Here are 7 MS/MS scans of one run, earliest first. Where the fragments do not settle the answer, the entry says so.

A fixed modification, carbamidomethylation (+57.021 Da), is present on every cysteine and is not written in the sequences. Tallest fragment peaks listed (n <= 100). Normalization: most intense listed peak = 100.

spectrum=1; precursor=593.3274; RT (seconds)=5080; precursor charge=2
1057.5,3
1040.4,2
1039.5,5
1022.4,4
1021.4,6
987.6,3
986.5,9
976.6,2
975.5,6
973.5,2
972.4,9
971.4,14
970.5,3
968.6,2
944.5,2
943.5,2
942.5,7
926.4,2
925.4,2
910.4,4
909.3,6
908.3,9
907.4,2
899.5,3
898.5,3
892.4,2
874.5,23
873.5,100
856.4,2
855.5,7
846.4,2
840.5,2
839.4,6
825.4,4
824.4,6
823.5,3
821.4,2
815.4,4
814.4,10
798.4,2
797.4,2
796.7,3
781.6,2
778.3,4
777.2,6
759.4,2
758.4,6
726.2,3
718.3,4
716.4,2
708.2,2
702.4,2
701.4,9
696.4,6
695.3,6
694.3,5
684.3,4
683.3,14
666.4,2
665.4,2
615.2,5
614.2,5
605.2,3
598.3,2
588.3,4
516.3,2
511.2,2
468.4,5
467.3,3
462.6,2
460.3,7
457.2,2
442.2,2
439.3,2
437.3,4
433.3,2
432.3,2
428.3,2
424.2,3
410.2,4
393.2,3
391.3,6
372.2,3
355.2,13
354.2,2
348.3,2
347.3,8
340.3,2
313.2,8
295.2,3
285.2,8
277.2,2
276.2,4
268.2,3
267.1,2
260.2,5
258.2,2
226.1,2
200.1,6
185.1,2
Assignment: GAALN[Deamidated]GIQIAEK
Assignment confidence: firm, 99%
Error: +0.1 ppm
Fragment matches:
| m/z | ion |
|---|---|
| 873.5 | y8 |
| 874.5 | y8 iso1 |
| 701.4 | y6 |
| 986.5 | y9 |
| 285.2 | a4 |
| 313.2 | b4 |
| 347.3 | y3 |
| 460.3 | y4 |
| 855.5 | y8-H2O |
| 758.4 | y7 |
| 839.4 | b9 |
| 200.1 | b3 |
| 410.2 | b5-H2O |
| 276.2 | y2 |
| 588.3 | y5 |
| 467.3 | b6-H2O |
| 295.2 | b4-H2O |
| 987.6 | y9 iso1 |
| 821.4 | b9-H2O |
| 968.6 | y9-H2O |
| 840.5 | b9 iso1 |
| 759.4 | y7 iso1 |
| 702.4 | y6 iso1 |

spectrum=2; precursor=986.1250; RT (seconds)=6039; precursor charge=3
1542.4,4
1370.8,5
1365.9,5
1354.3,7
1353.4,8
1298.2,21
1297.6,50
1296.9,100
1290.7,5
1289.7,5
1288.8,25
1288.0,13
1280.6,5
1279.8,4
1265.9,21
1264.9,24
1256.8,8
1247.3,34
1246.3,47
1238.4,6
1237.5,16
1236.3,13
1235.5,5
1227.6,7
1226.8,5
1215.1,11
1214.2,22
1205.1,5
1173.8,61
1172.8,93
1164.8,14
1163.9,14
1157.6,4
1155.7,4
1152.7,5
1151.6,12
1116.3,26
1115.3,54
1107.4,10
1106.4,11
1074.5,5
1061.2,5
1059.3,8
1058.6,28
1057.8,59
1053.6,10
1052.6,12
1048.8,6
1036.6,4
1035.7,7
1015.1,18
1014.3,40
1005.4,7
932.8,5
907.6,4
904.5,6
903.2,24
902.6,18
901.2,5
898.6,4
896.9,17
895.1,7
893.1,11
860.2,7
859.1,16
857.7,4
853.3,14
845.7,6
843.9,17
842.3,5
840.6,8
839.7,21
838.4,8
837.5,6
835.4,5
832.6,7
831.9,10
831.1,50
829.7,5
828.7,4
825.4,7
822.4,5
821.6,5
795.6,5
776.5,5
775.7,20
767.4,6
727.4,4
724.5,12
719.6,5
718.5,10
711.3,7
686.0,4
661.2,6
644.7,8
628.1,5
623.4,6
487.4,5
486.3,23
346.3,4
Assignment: YSITM[Oxidation]DDSYSVQN[Deamidated]FHVQSLTHPNQK
Assignment confidence: tentative, 40%
Competing matches: YSITM[Oxidation]DDSYSVQNFHVQSLTHPNQK at M+1 - speculative, 35%; YSITM[Oxidation]DDSYSVQ[Deamidated]NFHVQSLTHPNQK - speculative, 10%
Either deamidation, or the instrument picked a heavier isotope.
Fragment matches, assuming the first:
| m/z | ion |
|---|---|
| 1296.9 | y22^2+ |
| 1172.8 | y20^2+ |
| 1057.8 | y18^2+ |
| 1115.3 | y19^2+ |
| 1246.3 | y21^2+ |
| 1014.3 | y17^2+ |
| 1288.8 | y11 |
| 903.2 | b15^2+ or y23^3+ |
| 486.3 | y4 |
| 1237.5 | y21-H2O^2+ |
| 1236.3 | b21^2+ |
| 1052.6 | y9 |
| 1151.6 | y10 |
| 724.5 | y6 |
| 718.5 | y12^2+ |
| 1053.6 | y9 iso1 |
| 1353.4 | y23^2+ |
| 837.5 | y7 |
| 623.4 | y5 |
| 1289.7 | y11 iso1 |
| 842.3 | b7 |
| 487.4 | y4 iso1 |
| 1152.7 | y10 iso1 |
| 727.4 | b6 |
| 346.3 | b3-H2O |

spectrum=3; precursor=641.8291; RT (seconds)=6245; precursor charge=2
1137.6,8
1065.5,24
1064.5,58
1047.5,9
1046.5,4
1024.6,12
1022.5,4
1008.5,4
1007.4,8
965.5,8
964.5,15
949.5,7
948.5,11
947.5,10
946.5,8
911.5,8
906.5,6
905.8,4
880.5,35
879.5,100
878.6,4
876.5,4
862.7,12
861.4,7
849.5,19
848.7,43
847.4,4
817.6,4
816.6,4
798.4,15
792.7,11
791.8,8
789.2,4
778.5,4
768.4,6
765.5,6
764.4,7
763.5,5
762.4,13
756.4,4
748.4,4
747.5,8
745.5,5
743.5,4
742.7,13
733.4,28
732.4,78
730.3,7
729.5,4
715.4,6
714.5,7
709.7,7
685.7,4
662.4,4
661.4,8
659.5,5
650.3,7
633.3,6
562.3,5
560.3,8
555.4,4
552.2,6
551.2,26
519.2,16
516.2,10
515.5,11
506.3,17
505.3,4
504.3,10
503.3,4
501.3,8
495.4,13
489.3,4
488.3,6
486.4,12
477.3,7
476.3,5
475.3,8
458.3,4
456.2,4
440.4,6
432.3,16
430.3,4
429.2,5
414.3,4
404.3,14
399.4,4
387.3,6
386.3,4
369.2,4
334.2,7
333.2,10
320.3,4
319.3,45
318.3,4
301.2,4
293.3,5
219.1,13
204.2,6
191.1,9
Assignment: AFGQFVNSLN[Deamidated]GK
Assignment confidence: firm, 98%
Error: +6.5 ppm
Fragment matches:
| m/z | ion |
|---|---|
| 879.5 | y8 |
| 732.4 | y7 |
| 1064.5 | y10 |
| 319.3 | y3 |
| 880.5 | y8 iso1 |
| 733.4 | y7 iso1 |
| 551.2 | b5 |
| 1065.5 | y10 iso1 |
| 432.3 | y4 |
| 519.2 | y5 |
| 964.5 | b9 |
| 404.3 | b4 |
| 219.1 | b2 |
| 495.4 | y9-H2O^2+ |
| 504.3 | y9^2+ |
| 947.5 | b9-NH3 |
| 1047.5 | y10-NH3 |
| 191.1 | a2 |
| 946.5 | b9-H2O |
| 501.3 | y5-H2O |
| 1007.4 | y9 |
| 965.5 | b9 iso1 |
| 650.3 | b6 |
| 764.4 | b7 |
| 861.4 | y8-H2O |
| 552.2 | b5 iso1 |
| 204.2 | y2 |
| 414.3 | y4-H2O |
| 1046.5 | y10-H2O |
| 301.2 | y3-H2O |
| 386.3 | b4-H2O |
| 1008.5 | y9 iso1 |

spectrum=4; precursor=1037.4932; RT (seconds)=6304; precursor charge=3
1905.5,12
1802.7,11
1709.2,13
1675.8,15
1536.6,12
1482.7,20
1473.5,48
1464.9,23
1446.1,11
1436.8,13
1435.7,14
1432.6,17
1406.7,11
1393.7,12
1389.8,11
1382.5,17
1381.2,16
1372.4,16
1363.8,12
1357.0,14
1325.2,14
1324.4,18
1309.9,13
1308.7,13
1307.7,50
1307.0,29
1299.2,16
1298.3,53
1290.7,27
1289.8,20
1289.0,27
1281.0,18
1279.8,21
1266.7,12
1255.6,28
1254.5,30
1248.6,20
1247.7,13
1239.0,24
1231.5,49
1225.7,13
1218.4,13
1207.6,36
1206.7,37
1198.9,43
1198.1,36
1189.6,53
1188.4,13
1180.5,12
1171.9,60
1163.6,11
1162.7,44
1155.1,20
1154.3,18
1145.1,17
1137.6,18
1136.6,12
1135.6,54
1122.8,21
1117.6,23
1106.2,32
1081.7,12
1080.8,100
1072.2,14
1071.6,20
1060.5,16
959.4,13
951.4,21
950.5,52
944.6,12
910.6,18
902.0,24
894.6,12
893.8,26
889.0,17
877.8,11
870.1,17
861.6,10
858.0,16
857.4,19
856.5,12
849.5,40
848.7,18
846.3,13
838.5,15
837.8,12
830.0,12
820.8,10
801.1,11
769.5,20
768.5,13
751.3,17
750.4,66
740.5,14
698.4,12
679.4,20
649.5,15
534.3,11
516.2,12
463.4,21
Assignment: YYAVTVANDGTVTM[Oxidation]ATGATANATVTDANTTK at M+1
Assignment confidence: fair, 70%
Competing matches: YYAVTVAN[Deamidated]DGTVTM[Oxidation]ATGATANATVTDANTTK - speculative, 15%; none of these - speculative, 15%
Either deamidation, or the instrument picked a heavier isotope.
Fragment matches, assuming the first:
| m/z | ion |
|---|---|
| 1080.8 | b22^2+ |
| 750.4 | y7 |
| 1171.9 | y24^2+ |
| 1135.6 | y11 |
| 1189.6 | y12-NH3 |
| 1298.3 | y27-H2O^2+ |
| 950.5 | y9 |
| 1307.7 | y13 |
| 1231.5 | b25^2+ |
| 1473.5 | y30^2+ or b30-H2O^2+ |
| 1162.7 | y24-H2O^2+ |
| 849.5 | y8 |
| 1206.7 | y12 |
| 1198.1 | y25-H2O^2+ |
| 1290.7 | y13-NH3 |
| 1289.0 | b26^2+ |
| 902.0 | b18^2+ |
| 951.4 | y9 iso1 |
| 463.4 | y4 |
| 1279.8 | b26-H2O^2+ |
| 679.4 | b6-H2O |
| 1071.6 | b22-H2O^2+ |
| 1324.4 | b27^2+ |
| 1137.6 | b11-H2O |
| 751.3 | y7 iso1 |
| 1381.2 | b28^2+ |
| 1372.4 | b28-H2O^2+ |
| 649.5 | y6 |
| 740.5 | a7 |
| 1357.0 | y28^2+ |
| 1435.7 | y15 |
| 768.5 | b7 |
| 1436.8 | y15 iso1 |
| 1308.7 | y13 iso1 |
| 1136.6 | y11 iso1 |
| 534.3 | y5 |

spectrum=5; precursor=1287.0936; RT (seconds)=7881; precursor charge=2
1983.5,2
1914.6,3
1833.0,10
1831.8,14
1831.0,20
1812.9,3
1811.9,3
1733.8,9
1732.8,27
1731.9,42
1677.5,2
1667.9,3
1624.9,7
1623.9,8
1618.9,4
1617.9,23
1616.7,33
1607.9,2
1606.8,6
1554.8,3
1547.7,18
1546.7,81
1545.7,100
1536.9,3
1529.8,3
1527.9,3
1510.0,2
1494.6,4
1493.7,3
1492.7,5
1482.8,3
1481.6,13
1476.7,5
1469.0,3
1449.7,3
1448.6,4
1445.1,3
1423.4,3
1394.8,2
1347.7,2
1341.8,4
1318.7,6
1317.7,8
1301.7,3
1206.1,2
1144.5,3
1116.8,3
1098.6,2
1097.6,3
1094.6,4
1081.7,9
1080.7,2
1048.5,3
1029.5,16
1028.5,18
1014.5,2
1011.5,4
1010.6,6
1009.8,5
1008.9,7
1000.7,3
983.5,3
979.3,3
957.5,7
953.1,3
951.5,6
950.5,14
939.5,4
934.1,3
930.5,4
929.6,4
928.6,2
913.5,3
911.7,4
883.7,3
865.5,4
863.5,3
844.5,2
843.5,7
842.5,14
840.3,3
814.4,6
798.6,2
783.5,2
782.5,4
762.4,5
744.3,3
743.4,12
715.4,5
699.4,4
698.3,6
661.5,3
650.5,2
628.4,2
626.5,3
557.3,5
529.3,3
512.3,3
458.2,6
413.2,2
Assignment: FFYVWVDAPMGYM[Oxidation]STTEQWAK
Assignment confidence: tentative, 50%
Competing matches: FFYVWVDAPM[Oxidation]GYMSTTEQWAK - tentative, 40%
Localization is not certain.
Fragment matches, assuming the first:
| m/z | ion |
|---|---|
| 1545.7 | y13 |
| 1546.7 | y13 iso1 |
| 1731.9 | y15 |
| 1616.7 | y14 |
| 1732.8 | y15 iso1 |
| 1617.9 | y14 iso1 |
| 1831.0 | y16 |
| 1028.5 | b8 |
| 950.5 | y8 |
| 1831.8 | y16 iso1 |
| 842.5 | b6 |
| 743.4 | b5 |
| 1317.7 | y11 |
| 1623.9 | b13 |
| 957.5 | b7 |
| 843.5 | b6 iso1 |
| 1624.9 | b13 iso1 |
| 1010.6 | b8-H2O |
| 458.2 | b3 |
| 951.5 | y8 iso1 |
| 814.4 | a6 |
| 1318.7 | y11 iso1 |
| 557.3 | b4 |
| 762.4 | y6 |
| 1476.7 | b12 |
| 715.4 | a5 |
| 939.5 | b7-H2O |
| 1011.5 | b8-H2O iso1 |
| 1448.6 | y12 |
| 661.5 | y5 |
| 863.5 | y7 |
| 529.3 | a4 |
| 1811.9 | b15 |
| 1449.7 | y12 iso1 |
| 1812.9 | b15 iso1 |

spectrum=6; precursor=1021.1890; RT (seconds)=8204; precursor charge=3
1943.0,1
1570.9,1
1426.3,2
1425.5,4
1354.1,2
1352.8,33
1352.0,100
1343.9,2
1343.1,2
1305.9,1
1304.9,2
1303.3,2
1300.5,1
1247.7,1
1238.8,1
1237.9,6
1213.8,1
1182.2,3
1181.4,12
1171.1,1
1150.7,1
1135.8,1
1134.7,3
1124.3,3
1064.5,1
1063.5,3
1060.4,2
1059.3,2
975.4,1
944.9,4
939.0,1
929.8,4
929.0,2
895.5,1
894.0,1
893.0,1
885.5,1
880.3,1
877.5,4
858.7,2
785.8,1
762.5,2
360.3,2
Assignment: ILMPMINEAVYTLHEGIASVDAIDNAMK at M+2
Assignment confidence: good, 85%
Competing matches: ILMPMIN[Deamidated]EAVYTLHEGIASVDAIDNAMK at M+1 - speculative, 15%
Either deamidation, or the instrument picked a heavier isotope.
Fragment matches, assuming the first:
| m/z | ion |
|---|---|
| 1352.0 | y25^2+ |
| 1181.4 | y22^2+ |
| 1237.9 | y23^2+ |
| 877.5 | y8 |
| 1134.7 | y11 |
| 1063.5 | y10 |
| 1124.3 | y21^2+ |
| 1303.3 | y24^2+ |
| 1304.9 | y13 |
| 1064.5 | y10 iso1 |
| 1570.9 | y15 |
| 1305.9 | y13 iso1 |
| 1135.8 | y11 iso1 |

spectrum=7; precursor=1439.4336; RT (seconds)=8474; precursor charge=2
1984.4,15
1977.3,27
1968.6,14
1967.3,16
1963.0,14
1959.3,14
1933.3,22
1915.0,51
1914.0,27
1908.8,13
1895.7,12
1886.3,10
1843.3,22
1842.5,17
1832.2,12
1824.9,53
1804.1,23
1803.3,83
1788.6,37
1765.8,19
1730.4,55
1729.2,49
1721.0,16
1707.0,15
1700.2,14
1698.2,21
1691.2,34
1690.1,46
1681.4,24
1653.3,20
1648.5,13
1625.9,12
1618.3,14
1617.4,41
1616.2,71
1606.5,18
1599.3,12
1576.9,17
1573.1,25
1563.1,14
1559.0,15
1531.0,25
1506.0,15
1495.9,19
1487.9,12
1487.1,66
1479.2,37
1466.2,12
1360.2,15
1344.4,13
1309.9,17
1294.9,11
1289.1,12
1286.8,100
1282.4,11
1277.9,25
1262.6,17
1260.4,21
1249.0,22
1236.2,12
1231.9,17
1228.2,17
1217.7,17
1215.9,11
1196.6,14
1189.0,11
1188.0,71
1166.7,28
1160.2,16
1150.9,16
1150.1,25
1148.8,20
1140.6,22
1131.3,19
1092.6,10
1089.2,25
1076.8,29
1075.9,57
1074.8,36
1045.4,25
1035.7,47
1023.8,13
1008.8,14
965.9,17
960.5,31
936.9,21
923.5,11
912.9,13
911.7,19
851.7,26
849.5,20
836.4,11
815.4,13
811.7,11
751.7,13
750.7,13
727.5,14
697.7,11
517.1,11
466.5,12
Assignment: LLIPMILGLALIESLVIYALIIALGLK at M+1
Assignment confidence: good, 90%
Fragment matches:
| m/z | ion |
|---|---|
| 1286.8 | y12 |
| 1803.3 | b17 |
| 1188.0 | y11 |
| 1616.2 | y15 |
| 1487.1 | y14 |
| 1729.2 | y16 |
| 1035.7 | b10 |
| 1690.1 | b16 |
| 1074.8 | y10 |
| 1691.2 | b16 iso1 |
| 851.7 | b8 |
| 1573.1 | b15-H2O |
| 1804.1 | b17 iso1 |
| 1148.8 | b11 |
| 911.7 | y9 |
| 1563.1 | a15 |
| 727.5 | y7 |
| 1189.0 | y11 iso1 |

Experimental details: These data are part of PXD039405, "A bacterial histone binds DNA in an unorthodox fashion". Sample conditions: organism: Bdellovibrio bacteriovorus; material: cells; extract: sucrose gradient top fraction (soluble cytosolic proteins); method: LTQ Orbitrap Velos, CID, 120 min stepped gradient. Enzyme used for proteolysis: trypsin. Note that fragmentation was by CID. The fragment scans are low resolution (about ±0.5 m/z).